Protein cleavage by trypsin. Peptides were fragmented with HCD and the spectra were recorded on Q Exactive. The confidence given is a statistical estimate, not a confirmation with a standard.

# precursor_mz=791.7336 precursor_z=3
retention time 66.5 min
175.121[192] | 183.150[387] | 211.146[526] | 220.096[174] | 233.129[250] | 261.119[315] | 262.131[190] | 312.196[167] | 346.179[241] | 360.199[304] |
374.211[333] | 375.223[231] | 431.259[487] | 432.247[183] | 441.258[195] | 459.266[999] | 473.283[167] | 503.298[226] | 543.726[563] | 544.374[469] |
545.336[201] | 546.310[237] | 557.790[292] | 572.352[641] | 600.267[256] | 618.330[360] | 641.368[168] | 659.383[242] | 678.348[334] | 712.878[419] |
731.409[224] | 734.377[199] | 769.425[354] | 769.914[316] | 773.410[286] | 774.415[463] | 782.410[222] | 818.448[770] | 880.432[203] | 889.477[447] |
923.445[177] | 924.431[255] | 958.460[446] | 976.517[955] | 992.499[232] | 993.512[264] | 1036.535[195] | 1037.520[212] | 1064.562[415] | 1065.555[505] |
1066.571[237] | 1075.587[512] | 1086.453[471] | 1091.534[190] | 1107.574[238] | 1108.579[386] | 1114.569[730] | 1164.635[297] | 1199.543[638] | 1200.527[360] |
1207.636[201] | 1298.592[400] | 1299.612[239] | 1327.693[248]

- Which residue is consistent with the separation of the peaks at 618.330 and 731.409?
  Delta = 113.079; match: leucine or isoleucine (L/I) (residue mass 113.084).

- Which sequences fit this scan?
  C(cam)AQFHPTEDLVVSASLDQTVR (99%)

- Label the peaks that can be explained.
  175.121 → y1+
503.298 → y4+
543.726 → b9++
600.267 → b10++
618.330 → y5+
731.409 → y6+
818.448 → y7+
889.477 → y8+
976.517 → y9+
1075.587 → y10+
1086.453 → b9+
1091.534 → b20-NH3++
1199.543 → b10+
1298.592 → b11+

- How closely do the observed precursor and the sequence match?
  The calculated value is m/z 791.7216, and the resulting error is +15.1 ppm.

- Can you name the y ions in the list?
  y1, y4, y5, y6, y7, y8, y9 and y10.

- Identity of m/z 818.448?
  That's y7+ at m/z 818.448, in other words the last 7 residues (SLDQTVR), charge 1+.